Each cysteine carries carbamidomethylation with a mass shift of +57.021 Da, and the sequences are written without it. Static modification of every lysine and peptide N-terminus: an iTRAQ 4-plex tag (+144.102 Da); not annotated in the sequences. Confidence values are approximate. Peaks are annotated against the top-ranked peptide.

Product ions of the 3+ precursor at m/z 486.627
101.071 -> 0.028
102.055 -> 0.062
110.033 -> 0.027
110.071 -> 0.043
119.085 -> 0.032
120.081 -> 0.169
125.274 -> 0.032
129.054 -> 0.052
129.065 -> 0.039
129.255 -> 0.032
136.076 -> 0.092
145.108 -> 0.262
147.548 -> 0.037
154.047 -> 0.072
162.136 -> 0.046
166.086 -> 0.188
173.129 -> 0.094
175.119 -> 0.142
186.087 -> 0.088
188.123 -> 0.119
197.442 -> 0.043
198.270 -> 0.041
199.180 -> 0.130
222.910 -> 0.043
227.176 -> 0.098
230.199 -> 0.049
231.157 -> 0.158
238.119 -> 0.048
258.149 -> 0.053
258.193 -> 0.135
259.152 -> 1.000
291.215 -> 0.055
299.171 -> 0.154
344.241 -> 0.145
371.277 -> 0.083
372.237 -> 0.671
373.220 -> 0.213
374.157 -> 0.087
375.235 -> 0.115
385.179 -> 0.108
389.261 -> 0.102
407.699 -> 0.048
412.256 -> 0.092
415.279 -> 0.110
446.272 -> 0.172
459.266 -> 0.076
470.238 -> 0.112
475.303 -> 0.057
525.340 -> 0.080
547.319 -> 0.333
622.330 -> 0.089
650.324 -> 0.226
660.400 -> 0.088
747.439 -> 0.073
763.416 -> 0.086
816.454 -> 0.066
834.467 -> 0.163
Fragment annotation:
372.237  b(2)
145.108  whole tag
650.324  y(5)
344.241  a(2)
175.119  y(1)
258.193  b(1)
188.123  y(3)++
375.235  y(3)
763.416  y(6)
230.199  a(1)
101.071  imm. Q
Putative IDs:
  LNPLLIQM[Oxidation]LSR 95%
Calculated mass: 1456.8558 Da | Explained intensity: 28% | Bonds covered: 6 of 10 | Residues the ladder does not order: P3-L5, Q7-M8, L9-S10

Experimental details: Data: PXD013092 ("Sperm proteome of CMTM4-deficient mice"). This one is from Mus musculus. Recorded for this sample: material: sperm; itraq mix: Cmtm4 knockout and wild type. Peptides were produced with trypsin as the protease. The experiment used Q Exactive as its mass spectrometer.